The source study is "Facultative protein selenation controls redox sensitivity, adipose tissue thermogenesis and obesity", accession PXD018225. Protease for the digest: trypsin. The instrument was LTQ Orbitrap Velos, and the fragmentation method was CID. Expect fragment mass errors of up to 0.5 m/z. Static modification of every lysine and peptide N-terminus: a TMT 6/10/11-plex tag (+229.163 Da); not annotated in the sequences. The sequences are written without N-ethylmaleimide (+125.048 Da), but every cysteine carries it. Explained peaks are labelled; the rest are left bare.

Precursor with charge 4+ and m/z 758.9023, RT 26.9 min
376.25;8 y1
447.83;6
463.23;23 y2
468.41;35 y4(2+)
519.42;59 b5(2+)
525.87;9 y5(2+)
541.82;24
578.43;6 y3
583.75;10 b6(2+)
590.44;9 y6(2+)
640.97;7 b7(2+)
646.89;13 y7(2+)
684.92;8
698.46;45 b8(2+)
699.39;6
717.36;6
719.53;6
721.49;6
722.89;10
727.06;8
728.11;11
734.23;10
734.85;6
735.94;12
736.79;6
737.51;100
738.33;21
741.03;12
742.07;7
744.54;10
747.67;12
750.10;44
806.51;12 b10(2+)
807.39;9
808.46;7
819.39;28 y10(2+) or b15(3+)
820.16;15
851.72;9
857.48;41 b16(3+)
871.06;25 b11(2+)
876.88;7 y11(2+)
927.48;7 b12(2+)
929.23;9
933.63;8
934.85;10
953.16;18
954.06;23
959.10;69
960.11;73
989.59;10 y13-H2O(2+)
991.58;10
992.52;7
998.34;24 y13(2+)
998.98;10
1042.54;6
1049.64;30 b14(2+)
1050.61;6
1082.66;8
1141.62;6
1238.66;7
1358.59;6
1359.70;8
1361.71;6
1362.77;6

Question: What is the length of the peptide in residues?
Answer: It has 18 residues.

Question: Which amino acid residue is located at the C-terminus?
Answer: K (lysine).

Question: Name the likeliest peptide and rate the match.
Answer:
#1 KTSFDENDSEELEDKDSK (prob. 99%)

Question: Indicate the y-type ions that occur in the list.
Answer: y1, y2, y3, y4, y5, y6, y7, y11 and y13.

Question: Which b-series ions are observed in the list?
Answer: b5, b6, b7, b8, b10, b11, b12, b14 and b16.